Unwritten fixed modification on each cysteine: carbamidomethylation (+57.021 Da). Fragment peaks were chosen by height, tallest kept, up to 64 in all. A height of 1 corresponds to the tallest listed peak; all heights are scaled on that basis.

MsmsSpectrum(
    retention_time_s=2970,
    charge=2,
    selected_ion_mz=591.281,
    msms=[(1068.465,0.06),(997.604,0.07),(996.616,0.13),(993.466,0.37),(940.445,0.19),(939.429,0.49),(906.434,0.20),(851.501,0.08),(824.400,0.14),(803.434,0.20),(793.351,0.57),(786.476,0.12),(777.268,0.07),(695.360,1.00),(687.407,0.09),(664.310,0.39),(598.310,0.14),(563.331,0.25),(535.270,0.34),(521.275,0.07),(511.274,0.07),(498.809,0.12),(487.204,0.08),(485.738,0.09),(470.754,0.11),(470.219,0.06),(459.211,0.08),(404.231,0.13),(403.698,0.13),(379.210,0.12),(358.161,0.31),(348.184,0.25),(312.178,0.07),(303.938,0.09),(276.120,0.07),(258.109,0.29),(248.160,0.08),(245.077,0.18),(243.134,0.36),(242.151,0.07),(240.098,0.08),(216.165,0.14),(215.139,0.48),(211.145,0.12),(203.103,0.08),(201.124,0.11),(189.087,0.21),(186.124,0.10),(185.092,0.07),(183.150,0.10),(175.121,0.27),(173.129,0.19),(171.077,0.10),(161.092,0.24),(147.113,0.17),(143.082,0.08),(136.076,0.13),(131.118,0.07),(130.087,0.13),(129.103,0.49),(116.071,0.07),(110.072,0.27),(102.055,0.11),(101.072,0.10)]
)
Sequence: TSSLEEMTQR (confidence 0.99)
Chemical formula: C46H80N14O20S
Calculated mass: 1180.5394 Da
Stretches of unproven order: T1-S2, T8-Q9
Fragment ions: y6 (793.351); y5 (664.310); y8 (993.466); y4 (535.270); b3-H2O (258.109); y1 (175.121); a2 (161.092); b2 (189.087); y7 (906.434); y3 (404.231); Imm-E (102.055); Imm-Q (101.072); b2-H2O (171.077); internal SLEE (459.211); b3 (276.120)

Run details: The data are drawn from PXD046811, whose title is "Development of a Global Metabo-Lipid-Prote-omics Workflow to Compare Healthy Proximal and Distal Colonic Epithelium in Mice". Organism: Mus musculus. Sample conditions: genotype: wild type; health: healthy. The peptides result from digestion with trypsin. MS/MS on Q Exactive HF-X, fragmentation by HCD.